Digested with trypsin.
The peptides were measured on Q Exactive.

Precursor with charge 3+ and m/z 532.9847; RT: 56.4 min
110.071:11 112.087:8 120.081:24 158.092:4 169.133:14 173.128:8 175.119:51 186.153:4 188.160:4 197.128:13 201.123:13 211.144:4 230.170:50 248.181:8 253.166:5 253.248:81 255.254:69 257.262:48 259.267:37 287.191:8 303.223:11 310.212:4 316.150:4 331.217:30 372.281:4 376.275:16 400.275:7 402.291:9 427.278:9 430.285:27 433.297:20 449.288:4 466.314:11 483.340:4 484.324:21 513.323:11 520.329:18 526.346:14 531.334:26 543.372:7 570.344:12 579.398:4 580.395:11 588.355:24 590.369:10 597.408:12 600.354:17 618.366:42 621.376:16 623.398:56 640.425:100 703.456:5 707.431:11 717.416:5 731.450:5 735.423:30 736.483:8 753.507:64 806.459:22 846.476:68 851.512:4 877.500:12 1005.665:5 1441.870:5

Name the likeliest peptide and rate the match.
[TMT6plex]-GITSFAAVTSGK[TMT6plex]
Confidence in the match: 99%

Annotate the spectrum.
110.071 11 none
112.087 8 none
120.081 24 immonium F
158.092 4 none
169.133 14 none
173.128 8 none
175.119 51 none
186.153 4 none
188.160 4 none
197.128 13 none
201.123 13 none
211.144 4 none
230.170 50 tag ion
248.181 8 none
253.166 5 none
253.248 81 none
255.254 69 none
257.262 48 none
259.267 37 none
287.191 8 b1
303.223 11 none
310.212 4 none
316.150 4 none
331.217 30 none
372.281 4 a2
376.275 16 y1
400.275 7 b2
402.291 9 none
427.278 9 none
430.285 27 none
433.297 20 y2
449.288 4 none
466.314 11 none
483.340 4 none
484.324 21 none
513.323 11 none
520.329 18 y3
526.346 14 none
531.334 26 none
543.372 7 none
570.344 12 b4-H2O
579.398 4 none
580.395 11 none
588.355 24 b4
590.369 10 none
597.408 12 none
600.354 17 none
618.366 42 none
621.376 16 y4
623.398 56 none
640.425 100 none
703.456 5 none
707.431 11 a5
717.416 5 b5-H2O
731.450 5 none
735.423 30 b5
736.483 8 none
753.507 64 none
806.459 22 b6
846.476 68 none
851.512 4 none
877.500 12 b7
1005.665 5 none
1441.870 5 none